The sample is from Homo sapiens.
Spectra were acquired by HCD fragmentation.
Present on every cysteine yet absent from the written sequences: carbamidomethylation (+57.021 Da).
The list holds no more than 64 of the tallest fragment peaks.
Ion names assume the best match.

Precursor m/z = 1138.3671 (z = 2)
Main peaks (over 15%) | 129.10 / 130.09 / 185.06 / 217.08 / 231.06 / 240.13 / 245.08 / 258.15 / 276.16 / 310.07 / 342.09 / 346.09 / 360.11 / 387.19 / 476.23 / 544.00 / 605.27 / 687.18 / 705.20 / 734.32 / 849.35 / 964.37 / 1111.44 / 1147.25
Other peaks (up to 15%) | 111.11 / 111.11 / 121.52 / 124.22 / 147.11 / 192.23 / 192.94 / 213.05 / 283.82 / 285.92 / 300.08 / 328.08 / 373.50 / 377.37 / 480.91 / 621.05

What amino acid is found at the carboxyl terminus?
Residue: lysine (K).

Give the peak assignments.
y1 at 147.11, y2 at 276.16, y4 at 476.23, y5 at 605.27, y6 at 734.32, y7 at 849.35, y8 at 964.37, y9 at 1111.44, b2 at 231.06, b3 at 346.09, b6 at 705.20, y1-H2O at 129.10, y1-NH3 at 130.09, y2-H2O at 258.15, y3-H2O at 387.19, b2-H2O at 213.05, b3-H2O at 328.08, b6-H2O at 687.18, internal DE-CO at 217.08, internal DE at 245.08, internal DDE-H2O at 342.09, internal DDE at 360.11

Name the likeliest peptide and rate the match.
DDDEDDDDDDFDDEEAEEK - near certain, 99%